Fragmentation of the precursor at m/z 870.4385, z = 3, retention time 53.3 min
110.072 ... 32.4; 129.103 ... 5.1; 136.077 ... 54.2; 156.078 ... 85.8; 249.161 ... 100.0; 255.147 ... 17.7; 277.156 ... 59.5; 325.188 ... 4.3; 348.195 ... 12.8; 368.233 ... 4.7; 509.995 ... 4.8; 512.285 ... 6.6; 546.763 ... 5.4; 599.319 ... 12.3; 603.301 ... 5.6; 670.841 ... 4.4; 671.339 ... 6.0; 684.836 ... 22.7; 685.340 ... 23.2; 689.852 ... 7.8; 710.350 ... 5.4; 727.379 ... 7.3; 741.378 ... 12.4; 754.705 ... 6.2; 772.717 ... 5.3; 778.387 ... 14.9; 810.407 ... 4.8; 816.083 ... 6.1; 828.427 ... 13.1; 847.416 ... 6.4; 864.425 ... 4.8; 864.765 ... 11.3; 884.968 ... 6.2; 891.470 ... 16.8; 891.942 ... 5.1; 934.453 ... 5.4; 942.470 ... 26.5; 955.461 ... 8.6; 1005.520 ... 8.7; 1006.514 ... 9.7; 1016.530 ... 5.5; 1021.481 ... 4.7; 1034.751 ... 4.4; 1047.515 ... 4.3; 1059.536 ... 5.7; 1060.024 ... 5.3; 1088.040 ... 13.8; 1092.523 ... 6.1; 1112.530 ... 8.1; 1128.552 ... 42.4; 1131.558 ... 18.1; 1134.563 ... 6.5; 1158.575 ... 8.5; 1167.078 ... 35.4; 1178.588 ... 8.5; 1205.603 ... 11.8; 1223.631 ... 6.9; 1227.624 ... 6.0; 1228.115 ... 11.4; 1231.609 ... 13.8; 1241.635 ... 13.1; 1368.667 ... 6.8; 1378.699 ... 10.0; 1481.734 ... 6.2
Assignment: YLASGSFDKYVHIWNTQSGSLVH
Posterior probability: 99%
Modifications: none
Calculated mass: 2608.2710 Da
Precursor error: +8.7 ppm
Bond coverage: 17 of 22
Source protein: F-box-like/WD repeat-containing protein TBL1Y (TBL1Y, Q9BQ87)
Taxon: Homo sapiens
Neutral mass: 2608.294 Da
Residues the ladder does not order: S6-D8, K9-V11, G19-S20
Annotation:
mz,ion
110.072,immonium H
136.077,immonium Y
156.078,y1
249.161,a2
255.147,y2
277.156,b2
348.195,b3
368.233,y3
512.285,y5
599.319,y6
684.836,b12^2
685.340,b12^2 iso1
689.852,y12^2
710.350,y7-17
727.379,y7
741.378,b13^2
754.705,y20^3
778.387,y21^3
816.083,y22^3
828.427,y8
864.425,parent-18^3
864.765,parent-17^3
884.968,y15^2
942.470,y9
1059.536,y18^2
1088.040,y19^2
1112.530,b20-18^2
1128.552,y10
1131.558,y20^2
1167.078,y21^2
1223.631,y22^2
1227.624,b22^2
1231.609,b11
1241.635,y11
1368.667,b12
1378.699,y12

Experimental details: Taxonomy: Homo sapiens. Fragmented by HCD.